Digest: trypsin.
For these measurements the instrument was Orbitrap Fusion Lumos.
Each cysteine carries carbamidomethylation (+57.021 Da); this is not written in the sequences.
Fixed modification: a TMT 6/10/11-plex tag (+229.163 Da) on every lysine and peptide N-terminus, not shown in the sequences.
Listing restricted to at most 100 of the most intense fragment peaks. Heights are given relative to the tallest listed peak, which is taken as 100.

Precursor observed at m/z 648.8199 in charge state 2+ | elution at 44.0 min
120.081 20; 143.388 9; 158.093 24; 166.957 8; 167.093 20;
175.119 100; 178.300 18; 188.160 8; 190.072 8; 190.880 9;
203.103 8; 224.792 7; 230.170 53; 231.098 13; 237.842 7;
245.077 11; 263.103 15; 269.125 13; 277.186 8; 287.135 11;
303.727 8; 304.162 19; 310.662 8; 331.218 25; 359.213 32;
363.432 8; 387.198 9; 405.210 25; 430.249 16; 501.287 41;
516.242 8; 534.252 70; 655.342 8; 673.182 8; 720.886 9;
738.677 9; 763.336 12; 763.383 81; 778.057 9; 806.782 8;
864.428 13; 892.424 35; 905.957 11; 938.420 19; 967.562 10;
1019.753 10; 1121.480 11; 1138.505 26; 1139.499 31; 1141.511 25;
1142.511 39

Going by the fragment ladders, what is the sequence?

Precursor record: m/z 648.8199 | charge 2+ | neutral mass 1295.625 Da.

The y ladder begins at 19.018 (water plus a proton) and is read from the C-terminus:
y1 175.119: +156.101 = R
y2 304.162: +129.043 = E
y3 405.210: +101.048 = T
y4 534.252: +129.042 = E
y? 938.420: +404.168 = an unresolved gap
Whole peptide (MH+) minus the last y ion: 358.21 = E with the terminal +229.16

Reading the b ions from the N-terminus, with a proton (1.007) as the start:
b1 359.213: +358.206 = E with the terminal +229.16
b2 430.249: +71.036 = A
b3 501.287: +71.038 = A
b5 763.383: +262.096 = a gap that could be D + F, or M + M
b6 892.424: +129.041 = E
Between the last b ion and the whole peptide (MH+ - H2O): 386.20 = an unresolved gap

So far the sequence reads EAA[gap 262.096]ETER, with masses in place of the unread parts.

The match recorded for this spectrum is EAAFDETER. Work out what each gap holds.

The gap of 262.096 is FD, calculated 262.095.
Whole peptide: calculated 1295.620 Da, measured 1295.625.

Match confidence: 0.99
Peak assignments: [(120.08, "Imm-F"), (158.09, "y1-NH3+"), (175.12, "y1+"), (203.10, "internal ET-CO"), (230.17, "cleaved tag"), (231.10, "internal ET"), (245.08, "internal DE"), (263.10, "internal FD"), (287.14, "y2-NH3+"), (304.16, "y2+"), (331.22, "a1+"), (359.21, "b1+"), (387.20, "y3-H2O+"), (405.21, "y3+"), (430.25, "b2+"), (501.29, "b3+"), (516.24, "y4-H2O+"), (534.25, "y4+"), (763.38, "b5+"), (864.43, "a6+"), (892.42, "b6+"), (938.42, "y8+")]